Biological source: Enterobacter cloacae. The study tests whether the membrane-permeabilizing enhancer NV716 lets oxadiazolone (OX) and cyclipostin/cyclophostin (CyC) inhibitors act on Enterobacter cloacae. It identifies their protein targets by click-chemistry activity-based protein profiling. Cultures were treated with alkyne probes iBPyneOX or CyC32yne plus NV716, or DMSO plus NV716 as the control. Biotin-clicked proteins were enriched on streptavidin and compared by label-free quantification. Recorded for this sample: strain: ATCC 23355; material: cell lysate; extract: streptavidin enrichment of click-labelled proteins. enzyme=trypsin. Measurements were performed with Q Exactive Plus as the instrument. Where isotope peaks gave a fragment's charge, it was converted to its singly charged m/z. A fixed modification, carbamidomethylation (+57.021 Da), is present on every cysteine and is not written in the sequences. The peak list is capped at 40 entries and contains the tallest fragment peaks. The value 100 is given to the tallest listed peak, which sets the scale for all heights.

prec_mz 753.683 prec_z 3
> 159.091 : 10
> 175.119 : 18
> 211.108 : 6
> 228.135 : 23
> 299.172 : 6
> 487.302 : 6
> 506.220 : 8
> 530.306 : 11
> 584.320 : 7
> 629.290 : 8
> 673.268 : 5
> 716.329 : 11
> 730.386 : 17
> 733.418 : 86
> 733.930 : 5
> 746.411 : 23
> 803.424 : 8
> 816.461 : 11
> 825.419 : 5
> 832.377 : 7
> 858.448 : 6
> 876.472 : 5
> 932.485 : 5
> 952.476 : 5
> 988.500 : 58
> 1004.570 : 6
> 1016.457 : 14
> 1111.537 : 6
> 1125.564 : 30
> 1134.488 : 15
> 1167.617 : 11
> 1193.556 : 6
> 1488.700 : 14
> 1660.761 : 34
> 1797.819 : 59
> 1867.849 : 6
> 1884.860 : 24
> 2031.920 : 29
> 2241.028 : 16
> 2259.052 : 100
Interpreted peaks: 175.119 y1, 211.108 b2-NH3, 228.135 b2, 530.306 y4, 803.424 y6, 988.500 y8, 1016.457 y17^2+, 1125.564 y9, 1134.488 b10, 1488.700 y12, 1660.761 y14, 1797.819 y15, 1884.860 y16, 2031.920 y17, 2259.052 precursor
Top hit: LNFSHGDYAEHGQCIQNLR (prob. 0.99)
Modified residues: only the fixed ones; Bonds covered: 10 of 18; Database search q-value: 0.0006; Species: Enterobacter cloacae; Neutral mass: 2258.027 Da